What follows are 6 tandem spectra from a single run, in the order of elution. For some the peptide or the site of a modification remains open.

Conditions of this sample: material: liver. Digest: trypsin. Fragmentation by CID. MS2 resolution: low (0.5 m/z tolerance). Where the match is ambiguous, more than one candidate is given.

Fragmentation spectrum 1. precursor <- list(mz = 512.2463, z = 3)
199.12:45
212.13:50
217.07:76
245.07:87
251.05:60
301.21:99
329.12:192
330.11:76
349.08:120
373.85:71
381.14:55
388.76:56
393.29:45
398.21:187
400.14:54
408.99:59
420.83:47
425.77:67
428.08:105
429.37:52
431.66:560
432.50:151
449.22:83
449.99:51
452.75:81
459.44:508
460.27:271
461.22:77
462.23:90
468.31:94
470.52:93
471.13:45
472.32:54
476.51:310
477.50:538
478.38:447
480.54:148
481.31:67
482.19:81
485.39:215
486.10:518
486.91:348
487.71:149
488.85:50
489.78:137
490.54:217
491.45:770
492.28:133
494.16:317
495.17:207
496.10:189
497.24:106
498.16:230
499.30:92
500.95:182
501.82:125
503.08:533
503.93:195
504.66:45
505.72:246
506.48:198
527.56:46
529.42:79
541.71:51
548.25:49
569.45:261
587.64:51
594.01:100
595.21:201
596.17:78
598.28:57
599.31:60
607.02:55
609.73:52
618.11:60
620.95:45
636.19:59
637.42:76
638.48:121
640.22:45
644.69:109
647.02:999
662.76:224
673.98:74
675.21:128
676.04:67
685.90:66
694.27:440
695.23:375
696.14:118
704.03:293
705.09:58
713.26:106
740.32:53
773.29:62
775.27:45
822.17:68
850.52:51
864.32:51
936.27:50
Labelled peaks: [(349.08, "y3"), (486.10, "y4"), (599.31, "y5"), (713.26, "y6"), (459.44, "y8^2"), (569.45, "y10^2"), (704.03, "y13^2"), (398.21, "b4"), (594.01, "b11^2"), (637.42, "b12^2"), (245.07, "y2-17"), (675.21, "b7 or y12^2")]
Best match: KGPN[Deamidated]GYGFNLHSDK
How sure: good
Intensity explained: 16%; Backbone bonds with an ion: 8 of 13

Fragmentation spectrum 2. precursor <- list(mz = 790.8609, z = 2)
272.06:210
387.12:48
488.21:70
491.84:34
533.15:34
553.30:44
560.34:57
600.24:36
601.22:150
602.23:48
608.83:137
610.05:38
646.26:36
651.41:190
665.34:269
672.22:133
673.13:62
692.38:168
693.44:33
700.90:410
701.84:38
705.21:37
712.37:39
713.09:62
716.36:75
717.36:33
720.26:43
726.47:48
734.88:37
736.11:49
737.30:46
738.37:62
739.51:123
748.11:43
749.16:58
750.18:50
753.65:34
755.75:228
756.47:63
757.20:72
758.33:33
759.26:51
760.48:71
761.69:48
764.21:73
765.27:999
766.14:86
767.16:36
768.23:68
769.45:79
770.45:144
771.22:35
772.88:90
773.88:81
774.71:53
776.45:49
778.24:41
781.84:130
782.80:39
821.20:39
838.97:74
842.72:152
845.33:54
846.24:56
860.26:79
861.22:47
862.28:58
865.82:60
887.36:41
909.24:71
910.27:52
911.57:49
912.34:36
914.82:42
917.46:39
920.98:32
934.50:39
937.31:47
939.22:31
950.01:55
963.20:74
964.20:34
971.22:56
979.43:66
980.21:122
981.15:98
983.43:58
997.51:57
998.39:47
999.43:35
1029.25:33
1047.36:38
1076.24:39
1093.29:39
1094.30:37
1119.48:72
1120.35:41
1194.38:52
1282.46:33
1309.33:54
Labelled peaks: nothing assigned
Best match: no reliable match

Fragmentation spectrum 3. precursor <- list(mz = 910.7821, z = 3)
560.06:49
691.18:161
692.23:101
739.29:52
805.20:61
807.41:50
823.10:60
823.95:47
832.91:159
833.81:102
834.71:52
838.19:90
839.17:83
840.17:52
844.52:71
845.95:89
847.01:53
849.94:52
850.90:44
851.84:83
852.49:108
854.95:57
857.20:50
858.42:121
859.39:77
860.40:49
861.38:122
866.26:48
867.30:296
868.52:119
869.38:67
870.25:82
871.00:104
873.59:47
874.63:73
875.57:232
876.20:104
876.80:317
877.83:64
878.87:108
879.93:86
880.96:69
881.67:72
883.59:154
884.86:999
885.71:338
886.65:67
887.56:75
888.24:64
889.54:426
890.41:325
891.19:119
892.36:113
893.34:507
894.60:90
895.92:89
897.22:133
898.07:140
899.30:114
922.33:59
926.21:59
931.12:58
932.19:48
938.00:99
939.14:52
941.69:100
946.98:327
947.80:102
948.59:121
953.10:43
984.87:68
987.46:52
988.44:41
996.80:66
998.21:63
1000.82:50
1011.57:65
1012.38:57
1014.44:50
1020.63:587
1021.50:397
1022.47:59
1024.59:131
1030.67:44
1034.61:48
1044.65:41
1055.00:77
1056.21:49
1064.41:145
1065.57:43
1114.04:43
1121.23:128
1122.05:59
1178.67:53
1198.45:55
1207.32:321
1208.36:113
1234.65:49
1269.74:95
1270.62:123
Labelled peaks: [(691.18, "y6"), (838.19, "y7"), (739.29, "b7"), (889.54, "b16^2"), (946.98, "b17^2"), (1020.63, "b18^2"), (1064.41, "b19^2"), (1121.23, "b20^2"), (1207.32, "b22^2"), (938.00, "b17-18^2"), (832.91, "y14^2 or b15^2")]
Best match: APLQELSPTEEEALRLDFSNN[Deamidated]GWL
How sure: tentative
Next best: APLQELSPTEEEALRLDFSN[Deamidated]NGWL [speculative]
The peaks do not settle the modification site.

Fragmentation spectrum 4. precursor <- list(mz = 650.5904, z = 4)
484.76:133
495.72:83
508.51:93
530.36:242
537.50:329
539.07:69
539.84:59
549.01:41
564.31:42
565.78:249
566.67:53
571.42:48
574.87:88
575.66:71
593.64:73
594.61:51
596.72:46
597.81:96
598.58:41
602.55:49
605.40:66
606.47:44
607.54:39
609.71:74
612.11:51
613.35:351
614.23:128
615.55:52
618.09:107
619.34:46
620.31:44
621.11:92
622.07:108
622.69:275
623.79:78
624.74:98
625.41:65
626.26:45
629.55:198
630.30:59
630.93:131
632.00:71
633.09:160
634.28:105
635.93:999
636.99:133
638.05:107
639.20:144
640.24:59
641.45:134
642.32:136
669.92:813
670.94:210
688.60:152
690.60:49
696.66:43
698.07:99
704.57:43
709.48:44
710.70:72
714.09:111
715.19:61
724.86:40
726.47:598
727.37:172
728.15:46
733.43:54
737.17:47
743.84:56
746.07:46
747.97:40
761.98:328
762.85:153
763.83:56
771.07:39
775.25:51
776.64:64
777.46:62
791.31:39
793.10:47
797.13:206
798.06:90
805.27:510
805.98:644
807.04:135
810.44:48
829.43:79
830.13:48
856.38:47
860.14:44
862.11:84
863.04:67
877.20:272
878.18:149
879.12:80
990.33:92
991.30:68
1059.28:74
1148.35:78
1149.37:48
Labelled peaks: [(856.38, "y6"), (613.35, "y9^2"), (669.92, "y10^2"), (726.47, "y11^2"), (484.76, "y11^3"), (761.98, "y12^2"), (508.51, "y12^3"), (805.27, "y13^2"), (537.50, "y13^3"), (862.11, "y14^2"), (629.55, "y15^3"), (877.20, "b7"), (990.33, "b8"), (574.87, "b10^2"), (565.78, "b10-18^2"), (878.18, "b7 isotope"), (991.30, "b8 isotope")]
Best match: LPC[Carbamidomethyl]VEDYLSAILNRVC[Carbamidomethyl]LLH[Carbamidomethyl]EK
How sure: tentative
Next best: LPC[Carbamidomethyl]VEDYLSAILNRVC[Carbamidomethyl]LLHE[Carbamidomethyl]K [speculative]
The peaks do not settle the modification site.

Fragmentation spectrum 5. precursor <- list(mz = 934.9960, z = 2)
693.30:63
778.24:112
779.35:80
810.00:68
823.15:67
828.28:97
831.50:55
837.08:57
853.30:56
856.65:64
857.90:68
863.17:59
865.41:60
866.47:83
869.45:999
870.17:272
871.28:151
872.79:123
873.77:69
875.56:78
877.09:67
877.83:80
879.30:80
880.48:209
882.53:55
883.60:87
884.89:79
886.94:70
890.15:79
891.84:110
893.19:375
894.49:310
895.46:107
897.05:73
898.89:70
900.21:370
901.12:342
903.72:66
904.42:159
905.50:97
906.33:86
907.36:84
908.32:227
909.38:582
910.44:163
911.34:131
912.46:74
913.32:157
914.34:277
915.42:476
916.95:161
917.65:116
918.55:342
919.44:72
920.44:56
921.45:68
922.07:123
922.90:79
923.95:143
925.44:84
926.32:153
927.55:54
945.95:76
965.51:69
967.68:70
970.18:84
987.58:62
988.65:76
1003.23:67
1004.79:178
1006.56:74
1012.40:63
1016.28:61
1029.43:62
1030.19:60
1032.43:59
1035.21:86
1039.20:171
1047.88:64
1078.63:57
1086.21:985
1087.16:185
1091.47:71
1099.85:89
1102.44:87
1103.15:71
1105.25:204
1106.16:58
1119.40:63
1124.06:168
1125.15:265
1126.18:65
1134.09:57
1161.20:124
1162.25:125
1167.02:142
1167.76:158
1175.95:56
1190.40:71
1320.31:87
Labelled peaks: [(778.24, "y8"), (925.44, "y9"), (1091.47, "b11"), (1006.56, "y10-18")]
Best match: [Carbamidomethyl]-SSVSGVVATVFGATGFLGR
How sure: speculative
Next best: MAGSRLETVGSIFSRTR at M+1 [speculative]
Another sequence also explains some of the peaks.

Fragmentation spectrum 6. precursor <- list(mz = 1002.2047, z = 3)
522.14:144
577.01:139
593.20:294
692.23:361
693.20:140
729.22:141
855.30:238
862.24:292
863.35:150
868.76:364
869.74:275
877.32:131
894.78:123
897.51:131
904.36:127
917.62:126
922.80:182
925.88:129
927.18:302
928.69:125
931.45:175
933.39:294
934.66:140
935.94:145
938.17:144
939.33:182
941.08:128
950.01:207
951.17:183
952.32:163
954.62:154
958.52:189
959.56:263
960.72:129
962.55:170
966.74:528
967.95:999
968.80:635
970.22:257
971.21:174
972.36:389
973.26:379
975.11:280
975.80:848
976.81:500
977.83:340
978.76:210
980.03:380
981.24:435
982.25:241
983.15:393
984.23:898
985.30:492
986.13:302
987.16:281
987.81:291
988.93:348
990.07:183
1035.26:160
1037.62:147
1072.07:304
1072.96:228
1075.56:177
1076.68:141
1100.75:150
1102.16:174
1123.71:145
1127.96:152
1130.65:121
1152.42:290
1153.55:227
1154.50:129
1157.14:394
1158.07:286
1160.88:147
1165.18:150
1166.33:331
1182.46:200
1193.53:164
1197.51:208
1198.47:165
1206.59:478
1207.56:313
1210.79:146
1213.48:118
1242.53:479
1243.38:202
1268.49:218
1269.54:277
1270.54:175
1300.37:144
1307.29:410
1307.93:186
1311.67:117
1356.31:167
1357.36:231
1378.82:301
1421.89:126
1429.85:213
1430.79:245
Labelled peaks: [(522.14, "y4"), (593.20, "y5"), (692.23, "y6"), (1268.49, "y11"), (927.18, "y16^2"), (962.55, "y17^2"), (1075.56, "y19^2"), (577.01, "b11^2"), (1072.07, "b19^2"), (1100.75, "b20^2"), (1157.14, "b21^2"), (1206.59, "b22^2"), (1242.53, "b23^2"), (1356.31, "b25^2"), (1429.85, "b26^2"), (1197.51, "y10 or y21^2"), (693.20, "y6 isotope")]
Best match: TIVAINKDPEAPIFQVAD[Carbamidomethyl]YGIVADLFK
How sure: fair